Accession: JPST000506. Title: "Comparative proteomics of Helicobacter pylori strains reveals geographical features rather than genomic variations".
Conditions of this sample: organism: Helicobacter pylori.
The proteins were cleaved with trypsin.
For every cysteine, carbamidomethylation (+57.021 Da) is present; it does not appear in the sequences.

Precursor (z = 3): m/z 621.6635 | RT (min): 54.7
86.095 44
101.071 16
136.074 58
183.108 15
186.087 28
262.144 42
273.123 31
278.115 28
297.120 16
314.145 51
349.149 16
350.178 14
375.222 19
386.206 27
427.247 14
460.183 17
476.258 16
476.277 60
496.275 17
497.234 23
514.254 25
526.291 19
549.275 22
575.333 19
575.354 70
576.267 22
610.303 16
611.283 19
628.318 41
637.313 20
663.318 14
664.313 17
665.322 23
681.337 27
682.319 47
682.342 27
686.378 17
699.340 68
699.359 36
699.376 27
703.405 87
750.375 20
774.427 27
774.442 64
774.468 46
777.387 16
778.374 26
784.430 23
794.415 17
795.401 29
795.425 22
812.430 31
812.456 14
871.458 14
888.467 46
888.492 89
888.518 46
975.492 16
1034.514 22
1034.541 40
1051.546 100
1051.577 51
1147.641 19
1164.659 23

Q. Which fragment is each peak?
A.
262.144  y2+
375.222  y3+
476.277  y4+
575.333  y5+
703.405  y6+
774.442  y7+
888.467  y8+
1051.546  y9+
186.087  b2+
314.145  b3+
514.254  b5+
699.340  b7+
812.430  b8+
975.492  b9+
686.378  y6-NH3+
871.458  y8-NH3+
1034.514  y9-NH3+
297.120  b3-NH3+
497.234  b5-NH3+
610.303  b6-H2O+
611.283  b6-NH3+
681.337  b7-H2O+
682.319  b7-NH3+
794.415  b8-H2O+
795.401  b8-NH3+
784.430  a8+
278.115  int YN
349.149  int YNA
386.206  int LSNA
86.095  imm L/I
101.071  imm Q
136.074  imm Y

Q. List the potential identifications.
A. ANQLSNALYNAQVTLDK, probability 99%